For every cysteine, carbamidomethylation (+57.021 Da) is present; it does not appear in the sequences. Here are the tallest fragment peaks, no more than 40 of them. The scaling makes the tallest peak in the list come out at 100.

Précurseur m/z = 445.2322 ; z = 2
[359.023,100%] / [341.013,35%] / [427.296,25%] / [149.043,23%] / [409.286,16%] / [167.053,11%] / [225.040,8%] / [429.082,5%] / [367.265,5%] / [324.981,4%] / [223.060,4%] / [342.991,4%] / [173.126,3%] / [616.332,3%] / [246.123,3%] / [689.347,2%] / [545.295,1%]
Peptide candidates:
1. CLAAIEGR	good, 90%
Modified residues: only the fixed ones
Elemental formula: C36H64N12O12S
Theoretical neutral mass: 888.4487 Da
Error: +1.2 ppm
Bonds covered: 2 of 7
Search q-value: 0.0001
Observed mass: 888.450 Da
Fragment matches:
y6: 616.332
a2: 246.123
y5: 545.295

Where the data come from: The sample was obtained from Arabidopsis thaliana. The proteins had been digested by trypsin. Spectra were acquired by HCD fragmentation; the instrument was Orbitrap Exploris 480.